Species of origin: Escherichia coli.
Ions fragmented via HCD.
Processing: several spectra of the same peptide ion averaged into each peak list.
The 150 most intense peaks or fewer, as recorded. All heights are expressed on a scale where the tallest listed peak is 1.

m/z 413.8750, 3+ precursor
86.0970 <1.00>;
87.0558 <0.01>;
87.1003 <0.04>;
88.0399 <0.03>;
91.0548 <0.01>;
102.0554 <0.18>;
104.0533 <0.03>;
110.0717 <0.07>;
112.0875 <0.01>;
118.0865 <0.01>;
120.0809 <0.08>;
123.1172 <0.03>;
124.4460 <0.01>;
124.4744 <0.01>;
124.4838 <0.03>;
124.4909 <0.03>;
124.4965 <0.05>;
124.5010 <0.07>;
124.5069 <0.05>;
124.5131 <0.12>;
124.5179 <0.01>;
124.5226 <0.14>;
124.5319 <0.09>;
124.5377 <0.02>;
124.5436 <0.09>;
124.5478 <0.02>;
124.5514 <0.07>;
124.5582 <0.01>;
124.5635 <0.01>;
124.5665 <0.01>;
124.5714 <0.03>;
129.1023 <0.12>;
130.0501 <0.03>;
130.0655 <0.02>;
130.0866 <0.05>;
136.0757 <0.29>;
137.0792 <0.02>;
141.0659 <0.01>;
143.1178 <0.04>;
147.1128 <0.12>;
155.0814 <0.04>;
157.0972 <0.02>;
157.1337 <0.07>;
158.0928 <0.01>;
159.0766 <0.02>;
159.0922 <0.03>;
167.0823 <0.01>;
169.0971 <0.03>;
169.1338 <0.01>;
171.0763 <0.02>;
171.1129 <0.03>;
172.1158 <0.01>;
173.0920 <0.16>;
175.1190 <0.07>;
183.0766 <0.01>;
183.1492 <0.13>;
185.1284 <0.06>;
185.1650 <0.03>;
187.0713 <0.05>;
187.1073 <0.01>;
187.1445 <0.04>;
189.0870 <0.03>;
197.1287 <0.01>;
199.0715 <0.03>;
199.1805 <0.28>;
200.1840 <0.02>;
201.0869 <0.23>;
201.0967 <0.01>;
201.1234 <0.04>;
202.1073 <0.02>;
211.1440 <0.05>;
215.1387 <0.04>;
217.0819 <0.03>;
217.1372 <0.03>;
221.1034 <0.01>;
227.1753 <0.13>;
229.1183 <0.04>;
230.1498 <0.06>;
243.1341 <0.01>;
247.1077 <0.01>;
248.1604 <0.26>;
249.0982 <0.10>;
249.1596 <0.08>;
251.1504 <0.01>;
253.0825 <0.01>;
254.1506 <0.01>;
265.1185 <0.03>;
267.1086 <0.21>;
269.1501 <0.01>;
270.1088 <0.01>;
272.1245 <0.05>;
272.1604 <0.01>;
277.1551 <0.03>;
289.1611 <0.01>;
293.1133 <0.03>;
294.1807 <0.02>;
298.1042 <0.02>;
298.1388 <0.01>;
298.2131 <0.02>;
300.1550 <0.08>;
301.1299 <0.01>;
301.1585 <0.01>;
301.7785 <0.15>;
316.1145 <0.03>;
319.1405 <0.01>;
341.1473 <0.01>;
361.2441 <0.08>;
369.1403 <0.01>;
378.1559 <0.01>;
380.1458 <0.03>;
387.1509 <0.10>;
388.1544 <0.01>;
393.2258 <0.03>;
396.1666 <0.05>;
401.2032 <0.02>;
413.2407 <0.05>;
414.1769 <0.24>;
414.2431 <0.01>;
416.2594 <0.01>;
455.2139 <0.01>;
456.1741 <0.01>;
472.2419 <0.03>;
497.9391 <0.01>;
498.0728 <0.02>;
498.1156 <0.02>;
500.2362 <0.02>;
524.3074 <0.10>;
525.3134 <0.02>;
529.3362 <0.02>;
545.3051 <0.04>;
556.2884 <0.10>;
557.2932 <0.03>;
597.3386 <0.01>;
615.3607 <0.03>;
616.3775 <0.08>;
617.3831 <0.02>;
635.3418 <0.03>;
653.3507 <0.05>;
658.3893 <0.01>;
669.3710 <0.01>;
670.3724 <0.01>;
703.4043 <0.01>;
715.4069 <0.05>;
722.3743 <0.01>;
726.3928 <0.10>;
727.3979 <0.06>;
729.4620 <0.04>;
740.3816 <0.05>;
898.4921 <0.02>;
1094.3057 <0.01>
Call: AEADISEYITK, 0.99
Molecular formula: C54H86N12O21
Calculated mass: 1238.6030 Da
Intensity explained: 43%
Protein: Protein GnsB (gnsB, P77695)
Order not fixed by the main ion series: A1-E2
Explained peaks: imm(L/I) (86.0970), imm(L/I) isotope (87.1003), imm(D) (88.0399), imm(E) (102.0554), y1-H2O (129.1023), y1-NH3 (130.0866), imm(Y) (136.0757), imm(Y) isotope (137.0792), y1 (147.1128), a2 (173.0920), b2-H2O (183.0766), b2 (201.0869), y2-H2O (230.1498), y2 (248.1604), y2 isotope (249.1596), b3 (272.1245), int(EAD-H2O) (298.1042), int(ADI) (300.1550), int(ADI) isotope (301.1585), int(EAD) (316.1145), y3 (361.2441), b4-H2O (369.1403), int(SEY) (380.1458), b4 (387.1509), b4 isotope (388.1544), a5 (472.2419), b5 (500.2362), y4 (524.3074), y4 isotope (525.3134), y5-H2O (635.3418), y5 (653.3507), y6-H2O (722.3743), y6 (740.3816)